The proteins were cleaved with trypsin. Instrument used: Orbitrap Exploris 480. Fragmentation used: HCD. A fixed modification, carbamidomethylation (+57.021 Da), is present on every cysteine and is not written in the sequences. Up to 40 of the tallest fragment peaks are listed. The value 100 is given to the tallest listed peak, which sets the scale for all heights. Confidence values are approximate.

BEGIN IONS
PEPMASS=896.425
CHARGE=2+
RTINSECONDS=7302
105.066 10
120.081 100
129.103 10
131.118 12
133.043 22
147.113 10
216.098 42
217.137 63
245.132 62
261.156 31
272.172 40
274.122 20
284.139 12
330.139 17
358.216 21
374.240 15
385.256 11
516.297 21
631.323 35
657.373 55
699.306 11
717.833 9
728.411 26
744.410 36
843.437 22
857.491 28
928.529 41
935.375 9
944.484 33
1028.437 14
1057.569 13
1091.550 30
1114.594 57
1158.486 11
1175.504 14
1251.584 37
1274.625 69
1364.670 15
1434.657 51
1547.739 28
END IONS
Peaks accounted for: 133.043 is C(cam) immonium; 217.137 is a2; 245.132 is b2; 272.172 is y2; 274.122 is int(LC); 358.216 is b3; 385.256 is y3; 516.297 is y4; 631.323 is y5; 717.833 is y12^2; 744.410 is y6; 857.491 is y7; 928.529 is y8; 935.375 is b8; 1057.569 is y9; 1114.594 is y10; 1274.625 is y11; 1434.657 is y12; 1547.739 is y13
ID: MILCCGEALIDMLPR, probability 0.90
Chemical formula: C75H130N20O22S4
Calculated mass: 1790.8551 Da
Matched intensity: 55%
Backbone bonds with an ion: 12 of 14
Neutral mass: 1790.835 Da
Probable co-eluting peptide: SQNPNSANSQFFICFTDAPWLNK, 3+, precursor 896.08. Ions: 147.113 is y1; 216.098 is b2; 261.156 is y2; 330.139 is b3; 374.240 is y3; 657.373 is y5; 699.306 is b7; 728.411 is y6; 843.437 is y7; 944.484 is y8; 1028.437 is b10; 1091.550 is y9; 1175.504 is b11; 1251.584 is y10; 1364.670 is y11